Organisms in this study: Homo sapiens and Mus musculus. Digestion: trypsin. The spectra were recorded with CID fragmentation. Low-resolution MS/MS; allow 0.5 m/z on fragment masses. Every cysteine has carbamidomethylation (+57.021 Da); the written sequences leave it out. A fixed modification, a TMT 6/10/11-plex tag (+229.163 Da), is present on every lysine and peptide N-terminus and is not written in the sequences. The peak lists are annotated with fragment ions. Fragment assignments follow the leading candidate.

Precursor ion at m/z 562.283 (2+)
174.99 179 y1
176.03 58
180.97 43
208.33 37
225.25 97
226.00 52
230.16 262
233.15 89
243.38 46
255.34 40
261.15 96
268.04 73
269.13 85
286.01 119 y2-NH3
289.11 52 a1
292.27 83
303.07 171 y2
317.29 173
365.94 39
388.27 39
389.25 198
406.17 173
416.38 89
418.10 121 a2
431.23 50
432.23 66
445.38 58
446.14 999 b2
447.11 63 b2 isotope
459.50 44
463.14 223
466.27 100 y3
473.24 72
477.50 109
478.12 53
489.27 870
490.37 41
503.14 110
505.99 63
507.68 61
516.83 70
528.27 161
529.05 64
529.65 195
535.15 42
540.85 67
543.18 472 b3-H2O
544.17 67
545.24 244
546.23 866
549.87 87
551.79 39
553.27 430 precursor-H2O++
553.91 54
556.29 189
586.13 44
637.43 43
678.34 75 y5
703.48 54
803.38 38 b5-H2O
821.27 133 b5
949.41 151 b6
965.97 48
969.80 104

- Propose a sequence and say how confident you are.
  SEDPYQR (90%)

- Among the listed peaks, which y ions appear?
  y1, y2, y3 and y5.